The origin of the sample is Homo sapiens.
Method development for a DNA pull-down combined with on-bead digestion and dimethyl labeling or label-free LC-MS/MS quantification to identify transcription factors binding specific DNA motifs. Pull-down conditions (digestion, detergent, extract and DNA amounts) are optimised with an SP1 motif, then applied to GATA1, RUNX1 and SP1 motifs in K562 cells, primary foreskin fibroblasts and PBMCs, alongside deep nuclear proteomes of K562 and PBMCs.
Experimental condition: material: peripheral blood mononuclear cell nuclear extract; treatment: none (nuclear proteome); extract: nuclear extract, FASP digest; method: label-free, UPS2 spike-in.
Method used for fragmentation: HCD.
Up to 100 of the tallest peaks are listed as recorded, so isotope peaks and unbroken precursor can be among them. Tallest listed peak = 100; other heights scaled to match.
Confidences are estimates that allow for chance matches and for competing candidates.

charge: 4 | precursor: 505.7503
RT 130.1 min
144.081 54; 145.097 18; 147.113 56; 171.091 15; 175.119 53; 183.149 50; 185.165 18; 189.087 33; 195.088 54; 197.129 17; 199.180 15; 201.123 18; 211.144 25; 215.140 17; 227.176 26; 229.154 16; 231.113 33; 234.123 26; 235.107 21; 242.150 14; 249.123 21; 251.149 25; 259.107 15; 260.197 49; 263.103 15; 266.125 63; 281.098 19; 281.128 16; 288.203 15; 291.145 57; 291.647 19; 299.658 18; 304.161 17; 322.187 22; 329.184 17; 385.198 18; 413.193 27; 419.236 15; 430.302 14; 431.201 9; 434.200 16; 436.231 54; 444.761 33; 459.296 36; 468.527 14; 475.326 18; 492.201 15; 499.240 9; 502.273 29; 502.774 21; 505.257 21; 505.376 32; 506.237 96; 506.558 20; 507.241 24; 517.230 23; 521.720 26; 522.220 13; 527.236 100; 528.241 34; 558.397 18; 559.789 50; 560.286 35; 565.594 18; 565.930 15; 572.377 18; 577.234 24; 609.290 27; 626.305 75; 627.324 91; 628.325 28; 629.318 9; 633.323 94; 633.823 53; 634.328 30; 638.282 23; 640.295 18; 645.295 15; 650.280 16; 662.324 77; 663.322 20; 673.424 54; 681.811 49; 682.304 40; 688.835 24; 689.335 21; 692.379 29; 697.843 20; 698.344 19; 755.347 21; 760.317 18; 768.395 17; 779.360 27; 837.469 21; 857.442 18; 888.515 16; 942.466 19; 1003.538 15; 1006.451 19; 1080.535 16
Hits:
#1 GHAFNVEFDDSQDKAVLK | 0.99
PTMs: none; Intensity explained: 36%; From protein: Carbonic anhydrase 2 (CA2, P00918); Protein positions: 63-80; Protein's organism: Homo sapiens; Stretches of unproven order: G1-H2, S11-Q12, A15-V16
Explained peaks:
b5: 527.236
y11²⁺: 633.323
b6: 626.305
b3: 266.125
y1: 147.113
b2: 195.088
y6: 673.424
y11²⁺+i: 633.823
y10²⁺: 559.789
y2: 260.197
y10²⁺+i: 560.286
b5+i: 528.241
y8²⁺: 444.761
y11²⁺+2i: 634.328
y9²⁺: 502.273
b4: 413.193
y12-H2O²⁺: 688.835
y9²⁺+i: 502.774
b7: 755.347
y12-H2O²⁺+i: 689.335
y12²⁺: 697.843
y12²⁺+i: 698.344
a4: 385.198
y5: 558.397
y8: 888.515
y9: 1003.538
y4: 430.302
a5: 499.240